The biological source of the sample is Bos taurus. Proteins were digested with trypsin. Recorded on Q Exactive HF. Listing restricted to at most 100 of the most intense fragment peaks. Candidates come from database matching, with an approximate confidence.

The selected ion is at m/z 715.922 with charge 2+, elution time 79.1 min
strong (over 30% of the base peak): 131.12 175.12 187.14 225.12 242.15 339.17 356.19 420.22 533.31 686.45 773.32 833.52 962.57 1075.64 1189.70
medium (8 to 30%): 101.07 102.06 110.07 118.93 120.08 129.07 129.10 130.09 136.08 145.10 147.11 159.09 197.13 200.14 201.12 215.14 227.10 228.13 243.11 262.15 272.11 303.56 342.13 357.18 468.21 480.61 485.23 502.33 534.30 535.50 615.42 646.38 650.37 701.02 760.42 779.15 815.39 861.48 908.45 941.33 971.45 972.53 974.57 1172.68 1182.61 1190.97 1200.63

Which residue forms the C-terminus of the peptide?
Arginine (R).

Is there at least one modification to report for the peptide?
No, nothing to report.

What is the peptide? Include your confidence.
LQNLEFALTLLR, probability 99%

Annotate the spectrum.
175.12 y1; 502.33 y4; 615.42 y5; 686.45 y6; 833.52 y7; 962.57 y8; 1075.64 y9; 1189.70 y10; 242.15 b2; 356.19 b3; 1172.68 y10-NH3; 650.37 y11-H2O 2+; 225.12 b2-NH3; 339.17 b3-NH3; 187.14 int. LT-CO; 197.13 int. LT-H2O; 200.14 int. NL-CO; 215.14 int. LT; 228.13 int. NL; 243.11 int. QN; 357.18 int. NLE; 485.23 int. QNLE; 101.07 Imm-Q; 102.06 Imm-E; 120.08 Imm-F

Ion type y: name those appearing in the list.
y1, y4, y5, y6, y7, y8, y9 and y10.

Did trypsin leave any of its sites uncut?
Missed sites: 0.